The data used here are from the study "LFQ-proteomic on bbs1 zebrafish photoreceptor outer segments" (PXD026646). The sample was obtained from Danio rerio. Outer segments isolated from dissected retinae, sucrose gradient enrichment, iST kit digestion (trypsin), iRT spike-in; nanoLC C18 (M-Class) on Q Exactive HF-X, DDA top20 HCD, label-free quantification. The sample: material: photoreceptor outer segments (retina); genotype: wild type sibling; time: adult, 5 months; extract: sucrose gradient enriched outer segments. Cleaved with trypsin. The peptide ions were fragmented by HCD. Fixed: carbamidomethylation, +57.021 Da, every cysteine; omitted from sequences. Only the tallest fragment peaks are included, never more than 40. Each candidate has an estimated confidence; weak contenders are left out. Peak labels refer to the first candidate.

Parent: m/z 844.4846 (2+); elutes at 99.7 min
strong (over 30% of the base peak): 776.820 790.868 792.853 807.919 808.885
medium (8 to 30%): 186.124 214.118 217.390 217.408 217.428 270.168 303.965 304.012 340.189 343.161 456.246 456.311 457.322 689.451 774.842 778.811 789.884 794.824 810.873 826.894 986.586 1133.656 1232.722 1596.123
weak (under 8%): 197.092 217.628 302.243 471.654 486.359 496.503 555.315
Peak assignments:
y_4: 486.359
y_9: 986.586
y_10: 1133.656
y_11: 1232.722
b_2: 214.118
b_3: 343.161
b_4: 456.246
b_5: 555.315
b_2-NH3: 197.092
a_2: 186.124
Assignment: NVEIVFNAVTDIIIK
Probability: 90%
Other possibilities: nothing close
Modified residues: none
Calculated mass: 1686.9556 Da
Share of listed intensity explained: 20%
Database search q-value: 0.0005